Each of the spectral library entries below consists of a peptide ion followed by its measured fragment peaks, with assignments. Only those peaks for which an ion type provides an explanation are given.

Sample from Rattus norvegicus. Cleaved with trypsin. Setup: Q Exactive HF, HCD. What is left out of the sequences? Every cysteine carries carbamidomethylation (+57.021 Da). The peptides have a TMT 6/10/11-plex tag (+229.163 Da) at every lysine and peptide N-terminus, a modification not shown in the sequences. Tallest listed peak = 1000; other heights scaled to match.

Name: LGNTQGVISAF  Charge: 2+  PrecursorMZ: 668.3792
(101.071 82) imm. Q
(120.081 425) imm. F
(166.086 358) y1
(230.171 1000) cleaved tag
(237.124 173) y2
(315.259 217) a1
(324.159 39) y3
(343.254 598) b1
(400.276 133) b2
(514.322 80) b3
(615.371 85) b4
(743.425 209) b5
(800.448 923) b6
(882.497 43) b7-NH3
(899.515 736) b7
(1012.608 117) b8
Confidence: high

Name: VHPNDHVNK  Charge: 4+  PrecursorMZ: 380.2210
(110.072 1000) imm. H
(230.171 942) cleaved tag
(233.651 52) b2^2
(301.245 100) a1
(327.132 53) int PND
(329.239 307) b1
(376.276 657) y1
(396.715 87) b5^2
(438.304 67) a2
(464.189 69) int HPND
(465.244 50) b6^2
(466.301 255) b2
(473.292 97) y2-NH3
(490.320 469) y2
(526.786 79) y7^2
(589.388 77) y3
(792.418 86) b5
Confidence: high

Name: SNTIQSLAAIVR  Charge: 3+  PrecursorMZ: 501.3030
(101.072 285) imm. Q
(158.093 33) y1-NH3
(173.128 51) int SL-CO
(175.119 236) y1
(185.129 31) int LA
(198.088 84) int NT-H2O
(201.123 37) int SL
(216.098 30) int NT
(230.171 256) cleaved tag
(242.150 28) int IQ
(256.166 38) int LAA
(257.163 60) y2-NH3
(274.188 66) y2
(317.203 41) b1
(343.198 27) int TIQ
(370.244 29) y3-NH3
(387.271 145) y3
(420.259 78) y8-H2O^2
(431.245 149) b2
(458.312 205) y4
(504.299 156) a3
(514.283 157) b3-H2O
(529.347 466) y5
(532.294 1000) b3
(617.382 62) a4
(642.429 152) y6
(645.378 302) b4
(729.464 338) y7
(773.438 68) b5
(839.512 55) y8-H2O
(840.501 103) y8-NH3
(857.523 415) y8
(860.471 69) b6
Confidence: high